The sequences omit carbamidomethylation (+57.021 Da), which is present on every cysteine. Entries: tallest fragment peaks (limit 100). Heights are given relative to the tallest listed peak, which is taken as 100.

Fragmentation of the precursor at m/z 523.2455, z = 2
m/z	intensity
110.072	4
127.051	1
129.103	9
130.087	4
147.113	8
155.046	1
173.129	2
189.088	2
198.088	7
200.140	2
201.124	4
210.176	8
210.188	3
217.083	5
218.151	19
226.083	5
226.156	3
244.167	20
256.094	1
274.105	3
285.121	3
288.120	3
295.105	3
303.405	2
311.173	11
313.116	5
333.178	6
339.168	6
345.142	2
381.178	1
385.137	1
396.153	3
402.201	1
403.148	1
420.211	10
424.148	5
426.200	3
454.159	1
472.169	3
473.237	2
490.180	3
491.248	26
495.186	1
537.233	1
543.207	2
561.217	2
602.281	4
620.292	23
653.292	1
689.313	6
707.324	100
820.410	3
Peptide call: D[Dehydrated]GAISEASDAK
Assignment confidence: probable
Mods: dehydration on D1
Theoretical neutral mass: 1044.4724 Da
Matched intensity: 78%
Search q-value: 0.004
Observed mass: 1044.476 Da
Order not shown by the fragments: D1-G2
Peak labels: 127.051: a2, 129.103: y1-H2O, 130.087: y1-NH3, 147.113: y1, 155.046: b2, 189.088: int(SE-CO), 198.088: a3, 200.140: y2-H2O, 201.124: y2-NH3, 217.083: int(SE), 218.151: y2, 226.083: b3, 256.094: int(ASD-H2O), 274.105: int(ASD), 288.120: int(SEA), 311.173: a4, 333.178: y3, 339.168: b4, 345.142: int(ASDA), 402.201: y4-H2O, 403.148: int(EASD), 420.211: y4, 426.200: b5, 473.237: y5-H2O, 491.248: y5, 537.233: b6-H2O, 602.281: y6-H2O, 620.292: y6, 689.313: y7-H2O, 707.324: y7, 820.410: y8

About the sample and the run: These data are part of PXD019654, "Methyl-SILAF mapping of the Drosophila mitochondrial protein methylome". Sample origin: Drosophila melanogaster. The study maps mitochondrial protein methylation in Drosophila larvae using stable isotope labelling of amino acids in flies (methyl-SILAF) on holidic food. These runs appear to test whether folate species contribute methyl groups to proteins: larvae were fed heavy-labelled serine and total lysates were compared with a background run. Digestion protease: trypsin. Which fragmentation method? HCD.